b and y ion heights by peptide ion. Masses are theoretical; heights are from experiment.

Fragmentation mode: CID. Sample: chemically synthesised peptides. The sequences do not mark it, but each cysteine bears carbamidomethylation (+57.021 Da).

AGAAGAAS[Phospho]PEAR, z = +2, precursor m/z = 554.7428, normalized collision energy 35
934.367 ... 400 (b11)
909.383 ... 900 (y9)
863.329 ... 1100 (b10)
838.345 ... 10000 (y8)
781.324 ... 3601 (y7)
734.287 ... 200 (b9)
710.287 ... 9902 (y6)
639.250 ... 6699 (y5)
637.234 ... 700 (b8)
519.224 ... 1500 (y11^2)
490.714 ... 3701 (y10^2)
472.251 ... 5200 (y4)
470.236 ... 3799 (b7)
455.195 ... 5698 (y9^2)
419.676 ... 800 (y8^2)
399.199 ... 5801 (b6)
391.166 ... 800 (y7^2)
375.199 ... 400 (y3)
355.647 ... 500 (y6^2)
328.162 ... 2500 (b5)
271.140 ... 2900 (b4)
246.156 ... 1500 (y2)
200.103 ... 1500 (b3)
175.119 ... 500 (y1)

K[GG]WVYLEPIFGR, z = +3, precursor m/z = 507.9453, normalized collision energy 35
933.483 ... 2700 (b6)
804.440 ... 700 (b5)
718.388 ... 300 (y6)
691.356 ... 600 (b4)
645.848 ... 200 (b9^2)
589.346 ... 6001 (y5)
572.313 ... 600 (b8^2)
528.293 ... 100 (b3)
497.771 ... 100 (y8^2)
492.293 ... 700 (y4)
467.245 ... 4500 (b6^2)
429.224 ... 200 (b2)
416.240 ... 100 (y7^2)
402.724 ... 900 (b5^2)
379.209 ... 2000 (y3)
359.698 ... 200 (y6^2)
295.176 ... 10000 (y5^2)
232.140 ... 300 (y2)

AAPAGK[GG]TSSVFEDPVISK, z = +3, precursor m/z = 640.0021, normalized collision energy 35
934.488 ... 4166 (y8)
888.462 ... 10000 (y16^2)
842.931 ... 1667 (b16^2)
839.936 ... 834 (y15^2)
804.417 ... 2500 (y14^2)
787.420 ... 2500 (y7)
688.328 ... 834 (b13^2)
658.377 ... 1667 (y6)
630.815 ... 2500 (b12^2)
566.293 ... 1667 (b11^2)
543.350 ... 834 (y5)
492.759 ... 1667 (b10^2)
467.748 ... 3334 (y8^2)

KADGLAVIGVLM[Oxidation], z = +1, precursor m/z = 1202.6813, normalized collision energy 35
1074.586 ... 200 (y11)
1037.635 ... 10000 (b11)
1003.549 ... 100 (y10)
924.551 ... 8398 (b10)
888.522 ... 900 (y9)
825.483 ... 1100 (b9)
768.461 ... 5098 (b8)
718.417 ... 200 (y7)
655.377 ... 2500 (b7)
647.380 ... 300 (y6)
556.309 ... 600 (b6)
548.311 ... 400 (y5)
485.272 ... 400 (b5)
435.227 ... 100 (y4)

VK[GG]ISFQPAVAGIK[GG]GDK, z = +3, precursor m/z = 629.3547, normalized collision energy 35
1325.758 ... 200 (b12)
1212.674 ... 100 (b11)
1084.615 ... 800 (b9)
1069.600 ... 2800 (y10)
985.547 ... 1801 (b8)
972.547 ... 700 (y9)
901.510 ... 3999 (y8)
870.476 ... 3301 (b15^2)
817.457 ... 7700 (b6)
812.962 ... 500 (b14^2)
802.442 ... 9102 (y7)
784.451 ... 2600 (b13^2)
772.925 ... 4399 (y14^2)
731.405 ... 9302 (y6)
716.383 ... 800 (y13^2)
689.398 ... 1500 (b5)
674.383 ... 1400 (y5)
672.867 ... 200 (y12^2)
663.382 ... 500 (b12^2)
606.840 ... 2600 (b11^2)
599.333 ... 600 (y11^2)
578.330 ... 4099 (b10^2)
561.299 ... 2300 (y4)
542.811 ... 5498 (b9^2)
542.330 ... 700 (b4)
535.304 ... 10000 (y10^2)
493.277 ... 4500 (b8^2)
486.777 ... 1200 (y9^2)
457.758 ... 1500 (b7^2)
455.298 ... 1200 (b3)
451.259 ... 1600 (y8^2)
409.232 ... 1801 (b6^2)
401.725 ... 1400 (y7^2)
366.206 ... 400 (y6^2)
345.203 ... 500 (b5^2)
342.214 ... 1600 (b2)
319.161 ... 1300 (y3)
271.668 ... 700 (b4^2)
262.140 ... 200 (y2)
228.152 ... 100 (b3^2)

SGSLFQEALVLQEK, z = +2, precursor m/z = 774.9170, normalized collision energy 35
1402.721 ... 1200 (b13)
1317.741 ... 400 (y11)
1273.679 ... 2267 (b12)
1204.657 ... 4268 (y10)
1145.620 ... 4666 (b11)
1057.589 ... 7202 (y9)
1032.536 ... 6533 (b10)
933.468 ... 3867 (b9)
929.530 ... 6133 (y8)
820.384 ... 2000 (b8)
800.488 ... 4133 (y7)
749.346 ... 2534 (b7)
731.401 ... 2666 (y13^2)
729.451 ... 4800 (y6)
702.890 ... 1200 (y12^2)
659.374 ... 667 (y11^2)
620.304 ... 1067 (b6)
616.366 ... 6934 (y5)
602.832 ... 1733 (y10^2)
529.298 ... 533 (y9^2)
517.298 ... 10000 (y4)
492.245 ... 1733 (b5)
404.214 ... 3333 (y3)
400.747 ... 133 (y7^2)
345.177 ... 533 (b4)
276.155 ... 800 (y2)
232.093 ... 133 (b3)